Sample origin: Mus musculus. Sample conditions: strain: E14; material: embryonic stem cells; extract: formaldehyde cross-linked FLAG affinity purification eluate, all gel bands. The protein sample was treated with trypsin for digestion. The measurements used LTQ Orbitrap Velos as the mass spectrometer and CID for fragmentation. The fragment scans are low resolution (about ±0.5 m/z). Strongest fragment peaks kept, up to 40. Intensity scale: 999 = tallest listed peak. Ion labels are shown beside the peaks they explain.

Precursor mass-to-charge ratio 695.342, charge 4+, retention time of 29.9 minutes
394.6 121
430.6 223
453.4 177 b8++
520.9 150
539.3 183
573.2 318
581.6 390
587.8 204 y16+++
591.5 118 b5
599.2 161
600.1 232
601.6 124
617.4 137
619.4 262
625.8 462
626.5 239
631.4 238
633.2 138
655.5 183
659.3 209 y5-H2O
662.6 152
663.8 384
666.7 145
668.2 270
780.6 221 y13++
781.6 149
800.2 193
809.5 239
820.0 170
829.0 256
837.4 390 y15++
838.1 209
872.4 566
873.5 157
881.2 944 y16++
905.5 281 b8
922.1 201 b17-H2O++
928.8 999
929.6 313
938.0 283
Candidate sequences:
1) KDLYANTVLSGGTTM(+31.99)YP(+15.99)GIADRMQK (0.25)
2) KDLYANTVLSGGTTM(+31.99)YPGIADRM(+15.99)QK (0.05)
3) KDLYANTVLSGGTTM(+31.99)YPGLADRM(+15.99)QK (0.05)
Precursor neutral mass: 2777.339 Da